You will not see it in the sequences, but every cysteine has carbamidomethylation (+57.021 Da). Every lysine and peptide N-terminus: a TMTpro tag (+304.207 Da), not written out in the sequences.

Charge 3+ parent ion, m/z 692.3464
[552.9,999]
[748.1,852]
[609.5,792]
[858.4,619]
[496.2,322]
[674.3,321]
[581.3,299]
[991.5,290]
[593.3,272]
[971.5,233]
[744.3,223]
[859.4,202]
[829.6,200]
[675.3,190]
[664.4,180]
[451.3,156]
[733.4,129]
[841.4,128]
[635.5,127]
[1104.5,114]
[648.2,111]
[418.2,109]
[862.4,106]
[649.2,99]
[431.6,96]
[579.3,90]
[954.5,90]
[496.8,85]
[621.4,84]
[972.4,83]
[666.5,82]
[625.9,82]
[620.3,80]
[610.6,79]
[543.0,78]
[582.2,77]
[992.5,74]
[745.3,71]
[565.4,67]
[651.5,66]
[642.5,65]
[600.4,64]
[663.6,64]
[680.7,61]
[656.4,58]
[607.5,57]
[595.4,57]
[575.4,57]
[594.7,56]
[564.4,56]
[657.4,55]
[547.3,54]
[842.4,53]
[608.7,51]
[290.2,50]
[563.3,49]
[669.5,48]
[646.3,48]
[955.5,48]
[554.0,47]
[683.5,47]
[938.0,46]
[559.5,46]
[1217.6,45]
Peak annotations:
290.2,y2 +DR
418.2,y3 +Q
581.3,y4 +Y
744.3,y5 +Y
858.4,y6 +N
971.5,y7 +I
543.0,y8(2+) +L
607.5,y9(2+) +E
620.3,b3 +ADE
733.4,b4 +L
862.4,b5 +E
991.5,b6 +E
496.2,b6(2+)
1104.5,b7 +L
552.9,b7(2+)
1217.6,b8 +I
609.5,b8(2+)
666.5,b9(2+) +N
748.1,b10(2+) +Y
829.6,b11(2+) +Y
563.3,y4-18
954.5,y7-17
600.4,b8-18(2+)
841.4,y6-17 or y13-18(2+)
582.2,y4+i
745.3,y5+i
859.4,y6+i
955.5,y7-17+i
972.4,y7+i
992.5,b6+i
Top candidate: ADELEELINYYQDR
Reliability: 99%
Monoisotopic mass: 2074.0180 Da
Precursor error: -0.3 ppm
Explained intensity: 68%
Taxon: Homo sapiens

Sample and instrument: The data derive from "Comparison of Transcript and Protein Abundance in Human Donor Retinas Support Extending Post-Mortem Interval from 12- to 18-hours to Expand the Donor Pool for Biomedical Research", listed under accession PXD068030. Source organism: Homo sapiens. Recorded for this sample: material: retina (macular punch inferior to fovea); mixed in multiplex: post-mortem interval 12 h and 18 h, 7 donors; fraction: high pH fraction 22% acetonitrile. Enzyme: trypsin. Recorded with CID fragmentation (instrument: Orbitrap Eclipse). Fragment tolerance: 0.5 m/z.